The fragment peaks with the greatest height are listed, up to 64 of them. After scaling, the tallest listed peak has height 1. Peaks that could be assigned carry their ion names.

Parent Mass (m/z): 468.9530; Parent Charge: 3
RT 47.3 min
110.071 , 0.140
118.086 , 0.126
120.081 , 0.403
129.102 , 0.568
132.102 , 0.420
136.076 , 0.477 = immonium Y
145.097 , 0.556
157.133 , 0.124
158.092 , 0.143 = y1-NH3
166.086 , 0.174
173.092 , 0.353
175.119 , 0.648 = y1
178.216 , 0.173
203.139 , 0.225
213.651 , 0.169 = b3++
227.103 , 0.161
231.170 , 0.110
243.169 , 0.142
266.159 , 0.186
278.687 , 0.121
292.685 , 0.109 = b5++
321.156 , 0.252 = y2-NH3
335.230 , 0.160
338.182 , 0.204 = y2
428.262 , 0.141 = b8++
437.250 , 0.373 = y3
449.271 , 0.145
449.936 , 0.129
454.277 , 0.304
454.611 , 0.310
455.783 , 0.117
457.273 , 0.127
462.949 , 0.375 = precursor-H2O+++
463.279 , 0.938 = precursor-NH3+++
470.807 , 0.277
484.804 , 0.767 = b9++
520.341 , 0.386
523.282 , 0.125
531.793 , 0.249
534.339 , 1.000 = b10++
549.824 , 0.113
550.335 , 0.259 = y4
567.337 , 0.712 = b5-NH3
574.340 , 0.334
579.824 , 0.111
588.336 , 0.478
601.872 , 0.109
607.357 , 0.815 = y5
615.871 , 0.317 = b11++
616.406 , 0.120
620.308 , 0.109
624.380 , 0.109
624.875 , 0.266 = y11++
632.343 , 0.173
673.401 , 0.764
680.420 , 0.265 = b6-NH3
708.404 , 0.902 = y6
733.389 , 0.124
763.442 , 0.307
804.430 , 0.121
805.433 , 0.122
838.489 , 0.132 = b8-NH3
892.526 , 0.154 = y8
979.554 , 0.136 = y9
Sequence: RLRSAITGLVYR
ID confidence: 99%
Mods: none; Matched intensity: 50%; Bonds covered: 10 of 11; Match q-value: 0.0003; Neutral mass: 1403.837 Da

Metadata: Material from Homo sapiens was analysed. Conditions of this sample: extract: HLA-I bound peptides (immunoprecipitation). A protease was not used on the sample before the peptides were measured. Instrument: Orbitrap Fusion Lumos (fragmentation by HCD).